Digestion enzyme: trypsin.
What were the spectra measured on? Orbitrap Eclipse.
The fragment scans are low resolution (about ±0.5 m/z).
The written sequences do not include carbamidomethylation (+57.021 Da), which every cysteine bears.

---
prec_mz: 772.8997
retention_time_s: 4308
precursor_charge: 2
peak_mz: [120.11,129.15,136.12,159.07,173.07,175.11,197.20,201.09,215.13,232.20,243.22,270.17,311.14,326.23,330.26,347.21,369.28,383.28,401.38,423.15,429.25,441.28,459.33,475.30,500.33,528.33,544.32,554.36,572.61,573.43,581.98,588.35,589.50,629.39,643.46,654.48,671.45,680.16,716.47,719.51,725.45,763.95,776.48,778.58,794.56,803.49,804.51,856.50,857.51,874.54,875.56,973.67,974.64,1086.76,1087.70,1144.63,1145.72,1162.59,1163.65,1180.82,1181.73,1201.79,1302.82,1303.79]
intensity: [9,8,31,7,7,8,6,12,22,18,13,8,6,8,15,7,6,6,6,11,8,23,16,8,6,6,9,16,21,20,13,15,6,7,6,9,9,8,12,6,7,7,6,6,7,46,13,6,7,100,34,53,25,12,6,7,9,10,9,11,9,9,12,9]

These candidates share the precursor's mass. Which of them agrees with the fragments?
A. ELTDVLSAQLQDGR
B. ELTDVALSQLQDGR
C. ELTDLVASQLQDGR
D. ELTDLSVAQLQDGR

Pick C, ELTDLVASQLQDGR.

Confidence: very high
Assignments: 175.11 = y1 | 215.13 = y2-NH3 or a2 | 232.20 = y2 | 243.22 = b2 | 326.23 = b3-H2O | 330.26 = y3-NH3 | 347.21 = y3 | 441.28 = b4-H2O | 459.33 = b4 | 475.30 = y4 | 554.36 = b5-H2O | 588.35 = y5 | 589.50 = y5 iso1 | 643.46 = a6 | 654.48 = b6-NH3 | 671.45 = b6 | 716.47 = y6 | 725.45 = b7-NH3 | 763.95 = p-H2O^2 | 803.49 = y7 | 804.51 = y7 iso1 | 856.50 = y8-H2O | 857.51 = y8-NH3 | 874.54 = y8 | 875.56 = y8 iso1 | 973.67 = y9 | 974.64 = y9 iso1 | 1086.76 = y10 | 1087.70 = y10 iso1 | 1201.79 = y11 | 1302.82 = y12 | 1303.79 = y12 iso1